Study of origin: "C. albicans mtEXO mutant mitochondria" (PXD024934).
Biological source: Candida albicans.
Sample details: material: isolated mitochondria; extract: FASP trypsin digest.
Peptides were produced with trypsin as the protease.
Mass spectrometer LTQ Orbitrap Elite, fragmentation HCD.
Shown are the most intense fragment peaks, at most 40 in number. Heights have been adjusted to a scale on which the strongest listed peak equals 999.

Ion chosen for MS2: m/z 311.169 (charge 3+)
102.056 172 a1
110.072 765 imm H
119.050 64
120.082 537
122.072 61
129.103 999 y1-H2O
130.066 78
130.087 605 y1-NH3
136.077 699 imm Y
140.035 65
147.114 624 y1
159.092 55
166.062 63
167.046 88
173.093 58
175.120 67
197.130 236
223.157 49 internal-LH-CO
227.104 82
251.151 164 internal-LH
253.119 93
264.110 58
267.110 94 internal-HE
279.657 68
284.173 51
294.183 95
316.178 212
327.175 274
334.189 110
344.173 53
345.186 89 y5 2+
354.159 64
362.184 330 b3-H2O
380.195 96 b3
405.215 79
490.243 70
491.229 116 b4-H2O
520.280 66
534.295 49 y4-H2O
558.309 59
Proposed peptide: ELHELYK
How sure: 95%
Formula: C43H66N10O13
Matched intensity: 63%
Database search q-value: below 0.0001
From protein: enoyl-[acyl-carrier-protein] reductase (ETR1, A0A1D8PIW1)
Protein positions: 343-349
Observed mass: 930.485 Da
Order not shown by the fragments: E1-L2, E4-Y6